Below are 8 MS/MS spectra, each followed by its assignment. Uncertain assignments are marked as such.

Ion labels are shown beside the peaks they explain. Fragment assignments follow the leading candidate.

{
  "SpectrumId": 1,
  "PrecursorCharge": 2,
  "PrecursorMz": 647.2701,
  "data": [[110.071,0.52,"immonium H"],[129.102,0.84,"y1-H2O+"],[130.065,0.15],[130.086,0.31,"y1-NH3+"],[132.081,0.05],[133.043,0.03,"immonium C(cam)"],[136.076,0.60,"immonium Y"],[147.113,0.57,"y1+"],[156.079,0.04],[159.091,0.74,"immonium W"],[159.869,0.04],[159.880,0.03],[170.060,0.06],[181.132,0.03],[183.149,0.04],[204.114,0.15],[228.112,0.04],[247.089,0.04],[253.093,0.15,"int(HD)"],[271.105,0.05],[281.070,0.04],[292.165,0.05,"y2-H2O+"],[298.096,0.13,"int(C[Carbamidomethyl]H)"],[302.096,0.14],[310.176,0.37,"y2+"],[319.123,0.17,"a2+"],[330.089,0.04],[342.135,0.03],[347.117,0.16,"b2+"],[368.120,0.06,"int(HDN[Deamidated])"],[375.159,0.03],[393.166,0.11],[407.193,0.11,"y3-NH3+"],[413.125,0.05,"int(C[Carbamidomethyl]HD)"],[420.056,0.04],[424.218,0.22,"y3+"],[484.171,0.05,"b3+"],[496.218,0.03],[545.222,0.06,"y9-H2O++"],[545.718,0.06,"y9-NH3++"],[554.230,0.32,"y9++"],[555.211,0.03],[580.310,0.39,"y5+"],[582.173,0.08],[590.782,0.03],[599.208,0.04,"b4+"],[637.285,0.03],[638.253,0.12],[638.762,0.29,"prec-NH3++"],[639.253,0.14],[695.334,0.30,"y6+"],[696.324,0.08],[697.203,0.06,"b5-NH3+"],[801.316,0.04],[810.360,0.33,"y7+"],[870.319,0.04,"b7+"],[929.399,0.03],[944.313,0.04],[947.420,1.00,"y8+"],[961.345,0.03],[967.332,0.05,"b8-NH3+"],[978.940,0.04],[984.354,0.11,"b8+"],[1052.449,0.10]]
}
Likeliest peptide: WC[Carbamidomethyl]HDN[Deamidated]GVNYK (prob. 0.99)
Modified residues: carbamidomethylation on C2 and deamidation on N5
Explained intensity: 80%
Backbone bonds with an ion: 8 of 9
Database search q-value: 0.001
Species: Homo sapiens

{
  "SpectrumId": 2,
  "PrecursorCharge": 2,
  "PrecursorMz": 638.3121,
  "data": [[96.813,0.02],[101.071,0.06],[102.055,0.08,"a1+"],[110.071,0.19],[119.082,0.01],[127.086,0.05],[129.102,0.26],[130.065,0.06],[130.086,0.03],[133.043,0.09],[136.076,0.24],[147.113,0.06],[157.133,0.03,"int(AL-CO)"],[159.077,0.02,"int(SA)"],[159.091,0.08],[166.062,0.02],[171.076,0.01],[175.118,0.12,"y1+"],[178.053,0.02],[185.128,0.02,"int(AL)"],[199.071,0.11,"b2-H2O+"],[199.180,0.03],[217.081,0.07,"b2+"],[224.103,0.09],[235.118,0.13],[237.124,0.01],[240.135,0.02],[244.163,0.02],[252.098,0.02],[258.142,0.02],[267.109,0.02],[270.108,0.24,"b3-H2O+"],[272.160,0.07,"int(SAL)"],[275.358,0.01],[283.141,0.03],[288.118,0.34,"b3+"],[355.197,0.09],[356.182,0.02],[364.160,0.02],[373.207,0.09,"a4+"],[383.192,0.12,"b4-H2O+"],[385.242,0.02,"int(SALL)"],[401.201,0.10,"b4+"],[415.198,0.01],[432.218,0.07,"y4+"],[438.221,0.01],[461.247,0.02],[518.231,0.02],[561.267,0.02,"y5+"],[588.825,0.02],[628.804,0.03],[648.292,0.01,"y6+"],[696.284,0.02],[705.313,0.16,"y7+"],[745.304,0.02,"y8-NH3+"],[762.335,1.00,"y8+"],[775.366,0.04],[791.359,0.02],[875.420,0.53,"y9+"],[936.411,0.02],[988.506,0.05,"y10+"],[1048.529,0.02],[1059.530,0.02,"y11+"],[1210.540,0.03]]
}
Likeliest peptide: ESALLGGSEAGER (prob. 0.99)
Modified residues: none
Explained intensity: 63%
Backbone bonds with an ion: 9 of 12
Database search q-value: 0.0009
Species: Homo sapiens

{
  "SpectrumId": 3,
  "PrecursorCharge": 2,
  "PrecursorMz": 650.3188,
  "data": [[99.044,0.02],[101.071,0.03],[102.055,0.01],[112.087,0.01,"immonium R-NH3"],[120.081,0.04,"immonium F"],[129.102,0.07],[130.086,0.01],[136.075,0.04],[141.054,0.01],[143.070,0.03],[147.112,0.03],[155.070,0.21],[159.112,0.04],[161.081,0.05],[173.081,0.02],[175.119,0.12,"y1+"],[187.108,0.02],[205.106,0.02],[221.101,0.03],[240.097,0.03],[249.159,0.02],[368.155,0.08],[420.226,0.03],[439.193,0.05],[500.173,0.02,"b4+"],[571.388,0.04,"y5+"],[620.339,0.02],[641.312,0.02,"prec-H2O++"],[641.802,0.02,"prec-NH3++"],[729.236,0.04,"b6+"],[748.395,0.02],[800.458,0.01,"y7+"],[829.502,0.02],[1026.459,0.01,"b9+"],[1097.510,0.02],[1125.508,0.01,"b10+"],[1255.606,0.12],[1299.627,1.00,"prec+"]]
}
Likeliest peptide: TNFDNDIALVR, carrying a sodium ion in place of a proton (+21.982 Da) at an undetermined site (prob. 0.40)

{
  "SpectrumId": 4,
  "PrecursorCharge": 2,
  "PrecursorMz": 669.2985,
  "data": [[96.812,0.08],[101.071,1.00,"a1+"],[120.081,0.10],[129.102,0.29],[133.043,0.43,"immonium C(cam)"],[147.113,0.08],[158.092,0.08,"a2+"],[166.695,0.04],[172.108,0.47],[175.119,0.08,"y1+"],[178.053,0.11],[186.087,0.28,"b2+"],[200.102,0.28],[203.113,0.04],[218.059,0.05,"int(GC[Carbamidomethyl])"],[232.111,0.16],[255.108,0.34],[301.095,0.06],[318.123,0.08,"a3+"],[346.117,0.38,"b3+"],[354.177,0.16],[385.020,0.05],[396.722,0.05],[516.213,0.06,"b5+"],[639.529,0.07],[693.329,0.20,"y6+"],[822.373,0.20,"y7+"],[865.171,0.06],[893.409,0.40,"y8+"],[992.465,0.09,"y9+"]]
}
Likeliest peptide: [Carbamidomethyl]-AGC[Carbamidomethyl]VAESTAVC[Carbamidomethyl]R (prob. 0.70)

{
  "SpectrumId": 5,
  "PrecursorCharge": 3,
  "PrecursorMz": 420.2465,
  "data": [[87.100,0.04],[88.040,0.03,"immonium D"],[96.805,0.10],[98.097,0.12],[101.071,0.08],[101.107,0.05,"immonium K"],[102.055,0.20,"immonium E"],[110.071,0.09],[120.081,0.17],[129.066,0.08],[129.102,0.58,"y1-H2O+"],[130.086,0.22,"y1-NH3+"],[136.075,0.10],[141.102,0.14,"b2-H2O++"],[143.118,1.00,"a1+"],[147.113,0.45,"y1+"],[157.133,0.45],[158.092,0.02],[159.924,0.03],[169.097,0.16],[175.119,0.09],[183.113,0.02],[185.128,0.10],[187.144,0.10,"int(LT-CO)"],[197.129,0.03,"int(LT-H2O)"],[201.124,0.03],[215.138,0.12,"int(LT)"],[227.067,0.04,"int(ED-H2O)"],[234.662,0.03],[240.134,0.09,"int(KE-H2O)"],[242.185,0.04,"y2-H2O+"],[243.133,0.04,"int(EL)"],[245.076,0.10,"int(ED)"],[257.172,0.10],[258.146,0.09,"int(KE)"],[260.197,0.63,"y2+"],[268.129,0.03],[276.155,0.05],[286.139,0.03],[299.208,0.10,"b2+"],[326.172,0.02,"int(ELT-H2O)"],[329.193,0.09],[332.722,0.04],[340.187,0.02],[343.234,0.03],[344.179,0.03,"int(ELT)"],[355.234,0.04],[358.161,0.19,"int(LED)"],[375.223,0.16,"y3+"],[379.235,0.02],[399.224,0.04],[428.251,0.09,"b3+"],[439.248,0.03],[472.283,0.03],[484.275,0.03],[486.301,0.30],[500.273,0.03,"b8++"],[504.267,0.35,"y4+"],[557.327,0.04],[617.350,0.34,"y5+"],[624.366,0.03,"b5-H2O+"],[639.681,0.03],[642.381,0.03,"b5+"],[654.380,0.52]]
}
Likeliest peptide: [Carbamidomethyl]-LKELTLEDLK (prob. 0.50); alternatively LK[Carbamidomethyl]ELTLEDLK (prob. 0.20)
Same sequence; the site is what is uncertain.

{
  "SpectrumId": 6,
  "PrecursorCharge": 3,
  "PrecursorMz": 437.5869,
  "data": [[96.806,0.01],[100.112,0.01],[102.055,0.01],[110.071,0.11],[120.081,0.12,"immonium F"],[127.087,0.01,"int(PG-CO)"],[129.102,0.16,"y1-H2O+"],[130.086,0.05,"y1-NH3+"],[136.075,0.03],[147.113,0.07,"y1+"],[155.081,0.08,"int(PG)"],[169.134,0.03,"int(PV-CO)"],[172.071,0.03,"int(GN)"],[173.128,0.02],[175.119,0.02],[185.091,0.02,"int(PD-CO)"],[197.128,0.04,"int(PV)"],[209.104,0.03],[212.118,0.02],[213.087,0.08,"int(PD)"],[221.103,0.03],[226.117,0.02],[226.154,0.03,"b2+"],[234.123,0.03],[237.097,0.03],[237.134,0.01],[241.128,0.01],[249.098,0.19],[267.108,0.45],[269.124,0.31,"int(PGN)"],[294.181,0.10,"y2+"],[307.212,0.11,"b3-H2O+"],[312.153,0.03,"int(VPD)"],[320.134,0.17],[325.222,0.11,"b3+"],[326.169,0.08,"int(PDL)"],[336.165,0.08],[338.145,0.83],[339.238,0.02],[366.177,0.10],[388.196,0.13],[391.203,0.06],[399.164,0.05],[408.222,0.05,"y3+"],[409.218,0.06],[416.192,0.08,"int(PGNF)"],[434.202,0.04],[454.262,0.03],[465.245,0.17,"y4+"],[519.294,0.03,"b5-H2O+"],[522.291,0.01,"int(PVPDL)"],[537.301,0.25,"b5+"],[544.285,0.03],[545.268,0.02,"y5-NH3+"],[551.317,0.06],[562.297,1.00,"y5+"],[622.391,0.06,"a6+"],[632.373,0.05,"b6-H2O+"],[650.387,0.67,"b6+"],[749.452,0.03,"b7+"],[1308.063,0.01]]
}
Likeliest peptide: KPVPDLVPGNFK (prob. 0.99)
Modified residues: none
Explained intensity: 59%
Backbone bonds with an ion: 9 of 11
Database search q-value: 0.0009
Species: Homo sapiens

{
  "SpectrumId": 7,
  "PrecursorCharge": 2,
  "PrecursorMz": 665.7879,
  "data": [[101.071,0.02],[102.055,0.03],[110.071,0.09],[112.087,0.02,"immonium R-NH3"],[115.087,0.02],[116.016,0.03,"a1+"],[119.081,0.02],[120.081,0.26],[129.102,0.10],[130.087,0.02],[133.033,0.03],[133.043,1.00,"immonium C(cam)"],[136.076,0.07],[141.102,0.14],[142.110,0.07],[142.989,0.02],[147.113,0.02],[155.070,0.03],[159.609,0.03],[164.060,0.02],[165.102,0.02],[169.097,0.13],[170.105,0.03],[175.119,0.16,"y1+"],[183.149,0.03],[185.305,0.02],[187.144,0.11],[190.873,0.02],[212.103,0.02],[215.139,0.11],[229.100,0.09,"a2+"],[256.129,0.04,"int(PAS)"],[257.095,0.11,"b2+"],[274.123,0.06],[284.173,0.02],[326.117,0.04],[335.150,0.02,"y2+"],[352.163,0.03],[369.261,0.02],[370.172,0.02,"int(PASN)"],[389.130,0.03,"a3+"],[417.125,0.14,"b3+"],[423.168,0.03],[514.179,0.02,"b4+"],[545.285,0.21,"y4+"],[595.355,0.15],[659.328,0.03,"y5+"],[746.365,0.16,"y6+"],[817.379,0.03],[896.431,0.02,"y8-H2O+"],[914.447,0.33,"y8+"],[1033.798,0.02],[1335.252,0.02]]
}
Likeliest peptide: C[Pyro-carbamidomethyl]LC[Carbamidomethyl]PASNPLC[Carbamidomethyl]R (prob. 0.75)

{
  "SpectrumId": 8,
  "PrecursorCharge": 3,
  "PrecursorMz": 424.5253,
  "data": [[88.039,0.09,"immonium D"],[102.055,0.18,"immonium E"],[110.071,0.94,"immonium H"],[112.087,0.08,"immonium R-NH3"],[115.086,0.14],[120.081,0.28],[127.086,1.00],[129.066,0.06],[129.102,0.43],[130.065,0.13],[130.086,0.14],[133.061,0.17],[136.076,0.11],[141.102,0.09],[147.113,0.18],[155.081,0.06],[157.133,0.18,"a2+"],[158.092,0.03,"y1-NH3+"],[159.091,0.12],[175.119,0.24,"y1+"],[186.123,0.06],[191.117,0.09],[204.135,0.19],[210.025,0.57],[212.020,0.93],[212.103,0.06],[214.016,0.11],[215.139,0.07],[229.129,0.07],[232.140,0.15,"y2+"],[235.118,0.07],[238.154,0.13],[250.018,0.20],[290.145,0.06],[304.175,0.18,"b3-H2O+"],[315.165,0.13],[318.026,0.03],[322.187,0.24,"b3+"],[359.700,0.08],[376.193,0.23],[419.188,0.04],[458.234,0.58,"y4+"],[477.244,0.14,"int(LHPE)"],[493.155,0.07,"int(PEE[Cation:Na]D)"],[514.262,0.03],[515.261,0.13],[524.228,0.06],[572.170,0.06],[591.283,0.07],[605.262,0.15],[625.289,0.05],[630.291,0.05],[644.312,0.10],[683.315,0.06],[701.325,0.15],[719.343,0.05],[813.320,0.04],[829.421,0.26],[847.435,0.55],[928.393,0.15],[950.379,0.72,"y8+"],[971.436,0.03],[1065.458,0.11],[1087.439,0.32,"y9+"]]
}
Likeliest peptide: ALHPEEDPEGR, carrying a sodium ion in place of a proton (+21.982 Da) at an undetermined site (prob. 0.90)
Species: Homo sapiens

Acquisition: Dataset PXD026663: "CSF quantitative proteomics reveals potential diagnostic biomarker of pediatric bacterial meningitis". The sample was prepared from Homo sapiens. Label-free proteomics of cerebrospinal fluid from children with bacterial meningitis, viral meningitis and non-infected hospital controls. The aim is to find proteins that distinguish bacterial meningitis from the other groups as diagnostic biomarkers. Enzyme used for proteolysis: trypsin. The instrument was Q Exactive. Multiply charged fragments may be listed at their singly charged m/z, since the data were charge-deconvoluted.